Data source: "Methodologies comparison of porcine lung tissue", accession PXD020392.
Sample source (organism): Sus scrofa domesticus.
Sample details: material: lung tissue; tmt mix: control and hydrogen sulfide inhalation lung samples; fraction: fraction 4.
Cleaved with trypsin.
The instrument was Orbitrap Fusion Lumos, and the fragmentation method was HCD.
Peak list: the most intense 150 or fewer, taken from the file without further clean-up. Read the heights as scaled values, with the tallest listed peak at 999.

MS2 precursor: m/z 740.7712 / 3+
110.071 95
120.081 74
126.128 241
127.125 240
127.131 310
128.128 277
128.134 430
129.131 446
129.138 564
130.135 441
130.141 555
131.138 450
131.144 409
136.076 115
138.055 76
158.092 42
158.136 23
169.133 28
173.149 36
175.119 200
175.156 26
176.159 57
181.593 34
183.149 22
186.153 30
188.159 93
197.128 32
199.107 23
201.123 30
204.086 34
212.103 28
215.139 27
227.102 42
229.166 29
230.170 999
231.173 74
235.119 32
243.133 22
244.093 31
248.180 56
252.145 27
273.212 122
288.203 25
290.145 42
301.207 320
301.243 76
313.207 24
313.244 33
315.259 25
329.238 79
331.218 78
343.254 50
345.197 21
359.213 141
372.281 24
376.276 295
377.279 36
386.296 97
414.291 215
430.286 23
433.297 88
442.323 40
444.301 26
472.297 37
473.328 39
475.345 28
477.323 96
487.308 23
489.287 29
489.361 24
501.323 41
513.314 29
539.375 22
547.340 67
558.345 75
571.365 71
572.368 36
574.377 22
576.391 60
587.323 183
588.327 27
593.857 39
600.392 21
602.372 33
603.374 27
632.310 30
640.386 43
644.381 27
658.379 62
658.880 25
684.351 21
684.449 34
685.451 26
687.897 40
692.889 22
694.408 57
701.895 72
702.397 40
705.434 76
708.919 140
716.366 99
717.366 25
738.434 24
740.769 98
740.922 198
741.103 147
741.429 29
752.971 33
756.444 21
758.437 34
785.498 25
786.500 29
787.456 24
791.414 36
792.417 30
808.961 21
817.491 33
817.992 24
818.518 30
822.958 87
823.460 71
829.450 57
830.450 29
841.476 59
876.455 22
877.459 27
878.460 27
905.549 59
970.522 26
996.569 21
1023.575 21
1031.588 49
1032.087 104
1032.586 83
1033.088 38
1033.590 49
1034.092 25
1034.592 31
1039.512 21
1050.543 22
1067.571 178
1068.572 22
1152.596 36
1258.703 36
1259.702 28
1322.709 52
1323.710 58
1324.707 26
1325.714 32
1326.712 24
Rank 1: (tmt)-EIDELK(tmt)ESIEVTK(tmt), probability 0.99
Modifications: a TMT 6/10/11-plex tag on the N-terminus, a TMT 6/10/11-plex tag on K6 and a TMT 6/10/11-plex tag on K13 | Elemental formula: C90[13C]12H173N18[15N]3O32 | Precursor mass error: +2.2 ppm | Matched intensity: 59% | Species: Sus scrofa | Stretches of unproven order: none
Marked peaks: cleaved tag (230.170) | reporter ion (129.138) | reporter ion (130.141) | reporter ion (131.138) | reporter ion (129.131) | reporter ion (130.135) | reporter ion (128.134) | reporter ion (131.144) | reporter ion (127.131) | y1 (376.276) | reporter ion (128.128) | reporter ion (126.128) | reporter ion (127.125) | b3 (587.323) | p+++ M+1 (741.103) | b1 (359.213) | b4 (716.366) | p+++ (740.769) | y2 (477.323) | b10++ (822.958) | a1 (331.218) | y4 (705.434) | cleaved tag M+1 (231.173) | b8++ (701.895) | b10++ M+1 (823.460) | b7++ (658.379) | y3 (576.391) | y6 (905.549) | b5 (829.450) | b8++ M+1 (702.397) | b6++ (593.857) | b2 (472.297) | y1 M+1 (377.279) | b9++ (758.437) | y10++ (817.491) | y9++ (752.971) | y5 (818.518) | b5 M+1 (830.450) | b3 M+1 (588.327) | a2 (444.301) | b4 M+1 (717.366) | b7++ M+1 (658.880) | y10++ M+1 (817.992) | b8-H2O++ (692.889) | internal-ELK(tmt) (600.392)
Likely interfering peptide: (tmt)-ALPEFFNGK(tmt), charge 2, m/z 740.93; its peaks: b2 (414.291) | y2 (433.297) | y3 (547.340) | b4 (640.386) | y4 (694.408) | b5 (787.456) | y5 (841.476) | y6 (970.522) | y7 (1067.571)